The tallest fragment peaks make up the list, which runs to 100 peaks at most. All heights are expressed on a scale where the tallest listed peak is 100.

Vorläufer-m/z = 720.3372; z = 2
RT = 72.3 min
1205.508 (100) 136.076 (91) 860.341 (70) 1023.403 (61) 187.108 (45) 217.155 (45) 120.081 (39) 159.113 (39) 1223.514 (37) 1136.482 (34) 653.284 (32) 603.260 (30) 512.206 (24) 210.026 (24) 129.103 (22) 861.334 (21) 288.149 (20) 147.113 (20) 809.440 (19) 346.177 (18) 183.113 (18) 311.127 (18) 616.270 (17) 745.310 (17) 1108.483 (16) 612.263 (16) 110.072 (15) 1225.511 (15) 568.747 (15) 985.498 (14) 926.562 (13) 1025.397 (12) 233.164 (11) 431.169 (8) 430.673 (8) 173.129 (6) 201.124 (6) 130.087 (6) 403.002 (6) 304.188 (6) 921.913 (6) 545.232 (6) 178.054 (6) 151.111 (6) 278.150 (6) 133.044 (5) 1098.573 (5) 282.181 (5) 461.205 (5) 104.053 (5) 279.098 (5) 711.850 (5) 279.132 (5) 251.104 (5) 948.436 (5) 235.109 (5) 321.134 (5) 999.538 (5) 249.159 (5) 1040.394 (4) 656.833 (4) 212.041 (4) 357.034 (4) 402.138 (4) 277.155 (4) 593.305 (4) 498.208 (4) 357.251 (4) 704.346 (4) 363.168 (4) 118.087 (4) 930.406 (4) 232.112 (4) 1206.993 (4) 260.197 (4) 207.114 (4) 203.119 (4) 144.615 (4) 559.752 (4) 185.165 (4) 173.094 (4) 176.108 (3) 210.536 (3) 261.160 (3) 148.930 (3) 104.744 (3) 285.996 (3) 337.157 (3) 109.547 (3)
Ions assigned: 104.05 Imm-M, 118.09 y1, 133.04 Imm-C(cam), 136.08 Imm-Y, 159.11 internal SV-CO, 173.13 internal LS-CO, 183.11 internal LS-H2O, 187.11 internal SV, 201.12 internal LS, 217.16 y2, 249.16 internal YL-CO, 251.10 internal DY-CO, 277.16 internal YL, 279.10 internal DY, 288.15 b2, 304.19 y3, 430.67 b7^2, 512.21 b8^2, 545.23 b4, 568.75 b9^2, 603.26 b10-H2O^2, 612.26 b10^2, 616.27 b5, 653.28 b11-NH3^2, 745.31 b6, 860.34 b7, 1023.40 b8, 1136.48 b9, 1205.51 b10-H2O, 1223.51 b10
Putative peptide: RMPC(+57.02)AEDYLSVV 99%
Mods: carbamidomethylation on C4
Mass error: +1.0 ppm
Source protein: Albumin (ALB, P02768)
Residues: 469-480
Organism: Homo sapiens
Neutral mass: 1438.660 Da
Cleavage: one end was not made by the enzyme

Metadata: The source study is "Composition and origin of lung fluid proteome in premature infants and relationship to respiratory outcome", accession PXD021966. The sample was prepared from Homo sapiens. Global proteomics of tracheal aspirate and plasma from intubated extremely premature infants with lung injury, to find the composition and origin of lung fluid proteins and candidate biomarkers of later respiratory outcome. This deposit contains tracheal aspirate and plasma runs from different infants. Sample conditions: material: tracheal aspirate; clinical group: intubated premature infant with lung injury. Protease used: trypsin. Which instrument and fragmentation? Q Exactive and HCD.